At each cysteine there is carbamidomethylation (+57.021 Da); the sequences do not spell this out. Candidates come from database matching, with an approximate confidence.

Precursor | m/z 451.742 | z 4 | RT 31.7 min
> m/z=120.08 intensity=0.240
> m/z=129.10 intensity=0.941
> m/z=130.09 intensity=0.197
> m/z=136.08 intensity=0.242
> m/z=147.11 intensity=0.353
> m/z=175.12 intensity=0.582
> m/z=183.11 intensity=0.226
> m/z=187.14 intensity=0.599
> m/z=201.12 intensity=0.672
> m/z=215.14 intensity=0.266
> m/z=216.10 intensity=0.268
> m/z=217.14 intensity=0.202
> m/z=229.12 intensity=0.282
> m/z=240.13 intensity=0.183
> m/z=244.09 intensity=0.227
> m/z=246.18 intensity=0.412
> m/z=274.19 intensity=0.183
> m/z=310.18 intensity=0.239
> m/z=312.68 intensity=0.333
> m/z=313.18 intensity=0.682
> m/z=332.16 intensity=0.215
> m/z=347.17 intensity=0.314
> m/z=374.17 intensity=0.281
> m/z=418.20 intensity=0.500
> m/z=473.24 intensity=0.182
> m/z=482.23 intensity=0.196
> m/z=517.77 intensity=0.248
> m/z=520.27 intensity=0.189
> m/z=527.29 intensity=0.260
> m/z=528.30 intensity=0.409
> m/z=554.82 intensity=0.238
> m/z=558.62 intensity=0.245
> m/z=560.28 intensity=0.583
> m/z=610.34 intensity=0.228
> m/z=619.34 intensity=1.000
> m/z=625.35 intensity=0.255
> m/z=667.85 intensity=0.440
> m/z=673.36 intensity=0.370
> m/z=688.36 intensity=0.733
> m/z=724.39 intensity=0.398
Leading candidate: LNEIDKESQKPFEVK - 0.90
Modifications: none | Matched intensity: 34% | Bonds covered: 6 of 14 | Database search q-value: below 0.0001 | Protein: Isoform 2 of NADH dehydrogenase [ubiquinone] flavoprotein 3, mitochondrial (NDUFV3, P56181-2) | Protein positions: 274-288 | Order not shown by the fragments: L1-E3, K6-K10, P11-E13
Peak assignments:
> m/z=120.08 intensity=0.240 assignment=immonium F
> m/z=129.10 intensity=0.941 assignment=y1-H2O
> m/z=130.09 intensity=0.197 assignment=y1-NH3
> m/z=136.08 intensity=0.242 assignment=unassigned
> m/z=147.11 intensity=0.353 assignment=y1
> m/z=175.12 intensity=0.582 assignment=unassigned
> m/z=183.11 intensity=0.226 assignment=unassigned
> m/z=187.14 intensity=0.599 assignment=unassigned
> m/z=201.12 intensity=0.672 assignment=unassigned
> m/z=215.14 intensity=0.266 assignment=unassigned
> m/z=216.10 intensity=0.268 assignment=unassigned
> m/z=217.14 intensity=0.202 assignment=unassigned
> m/z=229.12 intensity=0.282 assignment=unassigned
> m/z=240.13 intensity=0.183 assignment=unassigned
> m/z=244.09 intensity=0.227 assignment=unassigned
> m/z=246.18 intensity=0.412 assignment=y2
> m/z=274.19 intensity=0.183 assignment=unassigned
> m/z=310.18 intensity=0.239 assignment=y5^2
> m/z=312.68 intensity=0.333 assignment=unassigned
> m/z=313.18 intensity=0.682 assignment=unassigned
> m/z=332.16 intensity=0.215 assignment=unassigned
> m/z=347.17 intensity=0.314 assignment=unassigned
> m/z=374.17 intensity=0.281 assignment=internal-PFE
> m/z=418.20 intensity=0.500 assignment=unassigned
> m/z=473.24 intensity=0.182 assignment=internal-PFEV
> m/z=482.23 intensity=0.196 assignment=unassigned
> m/z=517.77 intensity=0.248 assignment=unassigned
> m/z=520.27 intensity=0.189 assignment=unassigned
> m/z=527.29 intensity=0.260 assignment=unassigned
> m/z=528.30 intensity=0.409 assignment=unassigned
> m/z=554.82 intensity=0.238 assignment=unassigned
> m/z=558.62 intensity=0.245 assignment=unassigned
> m/z=560.28 intensity=0.583 assignment=unassigned
> m/z=610.34 intensity=0.228 assignment=y10^2
> m/z=619.34 intensity=1.000 assignment=y5
> m/z=625.35 intensity=0.255 assignment=unassigned
> m/z=667.85 intensity=0.440 assignment=y11^2
> m/z=673.36 intensity=0.370 assignment=unassigned
> m/z=688.36 intensity=0.733 assignment=unassigned
> m/z=724.39 intensity=0.398 assignment=y12^2

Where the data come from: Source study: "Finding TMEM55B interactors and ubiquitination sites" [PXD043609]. Derived from Homo sapiens. The study asks how the lysosomal protein TMEM55B coordinates cellular responses to oxidative stress. GFP-tagged TMEM55B (wild type or the PPXY-motif mutant P66A) was immunoprecipitated from U2OS cells treated with or without sodium arsenite, and the interactors and ubiquitination sites of TMEM55B were identified by mass spectrometry. Conditions of this sample: strain: U2OS; material: cells; genotype: overexpression of TMEM55B-GFP; extract: GFP immunoprecipitation, gel bands. Proteolytic enzyme: trypsin. Spectra were acquired by HCD fragmentation; the instrument was Orbitrap Fusion Lumos.